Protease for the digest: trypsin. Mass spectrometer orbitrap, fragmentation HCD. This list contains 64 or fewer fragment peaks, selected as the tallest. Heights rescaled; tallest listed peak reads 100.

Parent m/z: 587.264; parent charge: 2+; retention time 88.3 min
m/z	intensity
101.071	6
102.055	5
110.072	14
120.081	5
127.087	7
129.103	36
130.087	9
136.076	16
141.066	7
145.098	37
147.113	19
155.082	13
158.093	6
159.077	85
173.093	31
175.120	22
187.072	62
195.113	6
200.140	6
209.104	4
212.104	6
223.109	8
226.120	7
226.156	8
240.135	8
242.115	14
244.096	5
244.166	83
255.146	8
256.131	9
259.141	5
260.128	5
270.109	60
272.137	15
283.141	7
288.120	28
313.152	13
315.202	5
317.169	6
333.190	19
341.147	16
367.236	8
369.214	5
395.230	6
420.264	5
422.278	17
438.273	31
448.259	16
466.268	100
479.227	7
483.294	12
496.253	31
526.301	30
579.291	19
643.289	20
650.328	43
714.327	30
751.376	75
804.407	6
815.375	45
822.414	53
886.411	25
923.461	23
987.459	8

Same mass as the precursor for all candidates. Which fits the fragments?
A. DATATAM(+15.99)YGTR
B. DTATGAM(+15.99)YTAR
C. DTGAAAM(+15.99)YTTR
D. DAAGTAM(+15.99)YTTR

Select A (DATATAM(+15.99)YGTR). Matched b and y fragment ions: 10 for A, 4 for B, 2 for C and 3 for D.

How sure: almost certain
What each peak is:
a2+	159.077
y7-CH4SO+	751.376
b2+	187.072
b3-H2O+	270.109
y8-CH4SO+	822.414
y7+	815.375
y6-CH4SO+	650.328
y4+	496.253
y6+	714.327
b3+	288.120
y8+	886.411
y9-CH4SO+	923.461
y1+	175.120
y5+	643.289
y5-CH4SO+	579.291
y3+	333.190
Imm-Y	136.076
b4-H2O+	341.147
y9+	987.459
y4-NH3+	479.227
y1-NH3+	158.093
y2-NH3+	259.141
a3+	260.128